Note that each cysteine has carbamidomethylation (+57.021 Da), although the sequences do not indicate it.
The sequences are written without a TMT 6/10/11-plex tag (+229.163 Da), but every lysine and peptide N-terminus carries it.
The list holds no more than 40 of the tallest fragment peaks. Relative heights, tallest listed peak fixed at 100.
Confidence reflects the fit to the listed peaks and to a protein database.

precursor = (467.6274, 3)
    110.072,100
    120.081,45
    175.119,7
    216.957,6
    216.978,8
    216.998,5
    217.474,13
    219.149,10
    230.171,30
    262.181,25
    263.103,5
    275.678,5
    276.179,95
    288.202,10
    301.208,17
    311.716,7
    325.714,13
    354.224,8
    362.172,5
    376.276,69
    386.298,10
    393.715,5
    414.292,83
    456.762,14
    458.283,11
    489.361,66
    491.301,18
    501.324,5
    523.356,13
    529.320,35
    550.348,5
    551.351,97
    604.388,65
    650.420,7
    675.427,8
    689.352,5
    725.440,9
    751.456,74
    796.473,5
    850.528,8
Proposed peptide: AIHVFDLK (almost certain, 99%)
Calculated monoisotopic mass: 1399.8593 Da
Matched intensity: 80%
Backbone bonds with an ion: 7 of 7
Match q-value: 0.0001
Observed mass: 1399.860 Da
Ion assignments: 110.072: immonium H; 120.081: immonium F; 230.171: tag ion; 263.103: internal-FD; 276.179: b(3)^2; 301.208: b(1); 325.714: b(4)^2; 362.172: internal-VFD; 376.276: y(1); 386.298: a(2); 414.292: b(2); 456.762: b(6)^2; 489.361: y(2); 523.356: a(3); 551.351: b(3); 604.388: y(3); 650.420: b(4); 751.456: y(4); 850.528: y(5)

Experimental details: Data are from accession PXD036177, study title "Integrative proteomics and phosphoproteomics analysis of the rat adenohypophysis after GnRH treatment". Sampled organism(s): Rattus norvegicus. Experimental condition: material: adenohypophysis; multiplexed conditions: negative control and GnRH (gonadorelin) treated. Cleaved with trypsin. Instrument and fragmentation method: Q Exactive HF, HCD.